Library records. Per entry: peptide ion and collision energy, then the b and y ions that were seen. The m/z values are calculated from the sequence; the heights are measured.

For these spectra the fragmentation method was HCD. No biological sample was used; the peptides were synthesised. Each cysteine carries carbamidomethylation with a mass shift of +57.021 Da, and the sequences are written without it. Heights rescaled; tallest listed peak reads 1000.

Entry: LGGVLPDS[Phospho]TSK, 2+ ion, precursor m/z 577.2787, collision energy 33
(147.113, 450) <y1>
(171.113, 360) <b2>
(228.134, 950) <b3>
(327.203, 740) <b4>
(440.287, 70) <b5>
(502.191, 170) <y4>
(714.271, 1000) <y6>
(827.355, 400) <y7>
(983.445, 50) <y9>
(1040.466, 240) <y10>

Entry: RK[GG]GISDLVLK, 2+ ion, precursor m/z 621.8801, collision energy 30
(147.113, 440) <y1>
(260.197, 670) <y2>
(359.265, 100) <y3>
(386.209, 60) <b6(2+)>
(442.751, 420) <b7(2+)>
(472.349, 200) <y4>
(492.285, 300) <b8(2+)>
(548.827, 80) <b9(2+)>
(569.352, 40) <b4>
(656.384, 30) <b5>
(674.408, 30) <y6>
(771.411, 510) <b6>
(884.495, 550) <b7>
(983.563, 1000) <b8>
(1096.647, 390) <b9>

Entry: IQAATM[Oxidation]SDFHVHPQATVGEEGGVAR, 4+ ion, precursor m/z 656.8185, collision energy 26
(175.119, 20) <y1>
(242.150, 280) <b2>
(246.156, 20) <y2>
(313.187, 70) <b3>
(402.246, 30) <y4>
(437.225, 20) <y9(2+)>
(459.267, 140) <y5>
(527.249, 20) <b14(3+)>
(550.928, 10) <b15(3+)>
(584.611, 50) <b16(3+)>
(588.310, 130) <y6>
(635.823, 240) <y13(2+)>
(677.814, 70) <b12(2+)>
(717.353, 60) <y7>
(726.340, 40) <b13(2+)>
(741.676, 60) <b21(3+)>
(747.683, 240) <y21(3+)>
(771.362, 170) <y22(3+)>
(774.374, 340) <y8>
(795.041, 1000) <y23(3+)>
(822.416, 40) <y16(2+)>
(825.888, 20) <b15(2+)>
(837.728, 140) <y24(3+)>
(873.442, 100) <y9>
(876.412, 50) <b16(2+)>
(895.950, 30) <y17(2+)>
(953.464, 20) <y18(2+)>
(954.457, 30) <b18(2+)>
(974.490, 70) <y10>
(996.980, 110) <y19(2+)>
(1018.978, 50) <b19(2+)>
(1045.527, 70) <y11>
(1070.497, 20) <y20(2+)>
(1121.021, 30) <y21(2+)>